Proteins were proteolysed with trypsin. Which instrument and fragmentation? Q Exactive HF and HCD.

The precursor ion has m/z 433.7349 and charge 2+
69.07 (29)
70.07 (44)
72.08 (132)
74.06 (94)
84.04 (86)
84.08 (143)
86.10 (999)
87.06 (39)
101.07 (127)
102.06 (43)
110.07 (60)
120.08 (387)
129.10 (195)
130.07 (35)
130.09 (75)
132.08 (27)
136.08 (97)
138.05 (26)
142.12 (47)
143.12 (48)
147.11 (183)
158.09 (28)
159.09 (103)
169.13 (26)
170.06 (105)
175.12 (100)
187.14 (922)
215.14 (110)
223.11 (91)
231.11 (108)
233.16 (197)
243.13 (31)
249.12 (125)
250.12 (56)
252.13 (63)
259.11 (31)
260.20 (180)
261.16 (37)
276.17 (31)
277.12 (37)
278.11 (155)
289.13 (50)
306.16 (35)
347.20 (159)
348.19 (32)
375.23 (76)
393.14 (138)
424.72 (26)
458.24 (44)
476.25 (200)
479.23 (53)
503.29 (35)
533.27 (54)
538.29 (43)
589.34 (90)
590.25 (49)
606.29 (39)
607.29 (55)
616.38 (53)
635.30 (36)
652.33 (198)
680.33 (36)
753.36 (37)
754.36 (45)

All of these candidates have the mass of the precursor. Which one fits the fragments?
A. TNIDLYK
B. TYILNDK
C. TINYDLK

TINYDLK, option C. Matched b and y ions per candidate: 2 for A, 1 for B and 6 for C.

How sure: near certain, 99%
Peaks accounted for:
m/z 86.10: immonium L/I
m/z 187.14: a2
m/z 652.33: y5
m/z 129.10: y1-H2O
m/z 147.11: y1
m/z 260.20: y2
m/z 278.11: internal-NY
m/z 84.08: immonium K-NH3
m/z 393.14: internal-NYD
m/z 215.14: b2
m/z 136.08: immonium Y
m/z 74.06: a1
m/z 375.23: y3
m/z 130.09: y1-NH3
m/z 250.12: internal-NY-CO
m/z 590.25: b5-NH3
m/z 538.29: y4
m/z 87.06: immonium N
m/z 635.30: y5-NH3